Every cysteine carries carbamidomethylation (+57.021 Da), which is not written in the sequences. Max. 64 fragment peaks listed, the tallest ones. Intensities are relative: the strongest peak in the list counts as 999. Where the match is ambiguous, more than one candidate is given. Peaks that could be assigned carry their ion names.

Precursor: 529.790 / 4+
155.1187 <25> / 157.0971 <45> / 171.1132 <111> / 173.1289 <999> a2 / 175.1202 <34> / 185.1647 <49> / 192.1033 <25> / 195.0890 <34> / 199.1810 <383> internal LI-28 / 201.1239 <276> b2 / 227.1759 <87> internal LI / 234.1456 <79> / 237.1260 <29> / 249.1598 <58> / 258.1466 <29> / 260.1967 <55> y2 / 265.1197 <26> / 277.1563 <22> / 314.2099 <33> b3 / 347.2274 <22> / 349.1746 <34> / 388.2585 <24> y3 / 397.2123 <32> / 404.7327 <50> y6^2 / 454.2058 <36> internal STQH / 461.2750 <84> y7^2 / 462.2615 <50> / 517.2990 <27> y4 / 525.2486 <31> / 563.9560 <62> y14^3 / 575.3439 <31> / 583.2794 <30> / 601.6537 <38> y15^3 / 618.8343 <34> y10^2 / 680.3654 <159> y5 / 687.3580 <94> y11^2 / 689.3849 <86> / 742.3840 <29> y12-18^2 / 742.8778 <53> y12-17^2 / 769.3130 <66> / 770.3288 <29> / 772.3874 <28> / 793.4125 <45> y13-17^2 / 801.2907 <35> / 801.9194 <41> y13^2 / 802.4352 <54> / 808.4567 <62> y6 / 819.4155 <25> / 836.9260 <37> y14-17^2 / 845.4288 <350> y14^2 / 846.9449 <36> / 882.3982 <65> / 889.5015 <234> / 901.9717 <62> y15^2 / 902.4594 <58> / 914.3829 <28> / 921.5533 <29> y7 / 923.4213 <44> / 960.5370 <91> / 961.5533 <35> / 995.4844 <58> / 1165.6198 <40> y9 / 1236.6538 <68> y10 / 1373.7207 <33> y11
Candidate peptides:
1. TVLISTQHAEDIKYEQLK: secure, 99%
Modifications: none; Elemental formula: C94H154N24O31; Calculated monoisotopic mass: 2115.1212 Da; Backbone bonds with an ion: 13 of 17; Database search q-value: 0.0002; Precursor neutral mass: 2115.131 Da

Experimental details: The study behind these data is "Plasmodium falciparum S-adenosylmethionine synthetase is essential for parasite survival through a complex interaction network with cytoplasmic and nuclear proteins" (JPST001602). Sample details: organism: Plasmodium falciparum; strain: NF54; extract: streptavidin pull-down of biotinylated proteins; method: nanoLC-MS/MS Orbitrap Exploris 480 DDA positive mode. The digesting enzyme was trypsin. The fragments were produced by HCD.